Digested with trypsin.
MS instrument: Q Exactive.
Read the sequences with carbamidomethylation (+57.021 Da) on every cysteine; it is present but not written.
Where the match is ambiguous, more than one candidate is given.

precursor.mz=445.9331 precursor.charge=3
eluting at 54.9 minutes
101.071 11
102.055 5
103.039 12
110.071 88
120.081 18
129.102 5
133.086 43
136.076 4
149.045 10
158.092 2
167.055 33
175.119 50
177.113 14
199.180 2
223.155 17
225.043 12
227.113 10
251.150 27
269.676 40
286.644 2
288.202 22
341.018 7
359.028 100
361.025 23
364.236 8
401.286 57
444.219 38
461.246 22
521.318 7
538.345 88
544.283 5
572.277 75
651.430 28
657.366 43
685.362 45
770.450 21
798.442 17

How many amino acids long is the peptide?
11 amino acid residues.

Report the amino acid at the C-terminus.
That is arginine (R).

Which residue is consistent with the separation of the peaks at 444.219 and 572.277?
gap=128.058; residue=glutamine (Q); residue mass=128.059

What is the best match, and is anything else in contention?
SRAEQLLHLLR, 0.99

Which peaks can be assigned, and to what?
y1 175.119
y2 288.202
y3 401.286
y4 538.345
y4++ 269.676
y5 651.430
b3++ 158.092
b4 444.219
b5 572.277
b5++ 286.644
b6 685.362
b7 798.442
y4-NH3 521.318
b2-NH3 227.113
a5 544.283
a6 657.366
a7 770.450
int(LH-CO) 223.155
int(LH) 251.150
int(LLH) 364.236
imm Q 101.071
imm E 102.055
imm H 110.071

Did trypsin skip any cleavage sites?
Yes: after R2 (1 in all).